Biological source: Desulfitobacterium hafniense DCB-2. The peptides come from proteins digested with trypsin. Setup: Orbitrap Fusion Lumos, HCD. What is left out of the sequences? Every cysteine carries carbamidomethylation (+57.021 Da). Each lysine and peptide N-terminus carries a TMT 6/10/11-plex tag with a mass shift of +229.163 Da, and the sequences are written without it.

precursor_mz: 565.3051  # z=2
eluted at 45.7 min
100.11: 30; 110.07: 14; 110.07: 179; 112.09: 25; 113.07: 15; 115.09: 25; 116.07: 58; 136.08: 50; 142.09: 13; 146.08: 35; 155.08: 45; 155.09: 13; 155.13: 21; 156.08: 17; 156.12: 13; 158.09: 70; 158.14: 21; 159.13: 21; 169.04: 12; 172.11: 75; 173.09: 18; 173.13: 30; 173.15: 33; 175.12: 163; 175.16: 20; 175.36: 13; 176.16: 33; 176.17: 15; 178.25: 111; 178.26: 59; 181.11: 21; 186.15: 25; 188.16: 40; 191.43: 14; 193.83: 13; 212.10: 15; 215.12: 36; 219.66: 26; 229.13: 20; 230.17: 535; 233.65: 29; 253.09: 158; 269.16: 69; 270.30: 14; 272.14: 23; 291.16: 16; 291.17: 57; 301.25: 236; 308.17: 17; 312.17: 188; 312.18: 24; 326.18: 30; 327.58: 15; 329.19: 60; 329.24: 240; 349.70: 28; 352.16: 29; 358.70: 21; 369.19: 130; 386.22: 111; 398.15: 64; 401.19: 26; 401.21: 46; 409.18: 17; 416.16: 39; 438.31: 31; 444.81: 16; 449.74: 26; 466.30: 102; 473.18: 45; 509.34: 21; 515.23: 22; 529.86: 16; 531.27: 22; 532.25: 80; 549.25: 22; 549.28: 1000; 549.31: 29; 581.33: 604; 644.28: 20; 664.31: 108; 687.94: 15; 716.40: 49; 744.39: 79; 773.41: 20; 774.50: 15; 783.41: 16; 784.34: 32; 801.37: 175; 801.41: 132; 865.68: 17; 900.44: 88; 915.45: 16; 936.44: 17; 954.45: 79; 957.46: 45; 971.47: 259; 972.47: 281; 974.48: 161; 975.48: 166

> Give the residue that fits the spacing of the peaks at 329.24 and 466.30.
The match is histidine (H): gap 137.06, residue mass 137.06.

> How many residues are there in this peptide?
Residues: 8.

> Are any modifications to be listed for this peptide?
No modifications to list.

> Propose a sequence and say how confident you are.
VHDYGPGR - very high

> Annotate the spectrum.
imm(H) (110.07), imm(R-NH3) (112.09), imm(Y) (136.08), internal GP (155.08), y1-NH3 (158.09), y1 (175.12), internal GPG (212.10), y2-NH3 (215.12), tag ion (230.17), internal HD (253.09), a1 (301.25), y3-NH3 (312.17), y3 (329.19), b1 (329.24), y4-NH3 (369.19), y4 (386.22), y7^2+ (401.19), b5^2+ (401.21), internal HDY (416.16), a2 (438.31), b6^2+ (449.74), b2 (466.30), internal HDYG (473.18), y5-NH3 (532.25), y5 (549.28), b3 (581.33), y6 (664.31), a4 (716.40), b4 (744.39), a5 (773.41), b5-H2O (783.41), y7-NH3 (784.34), y7 (801.37), b5 (801.41)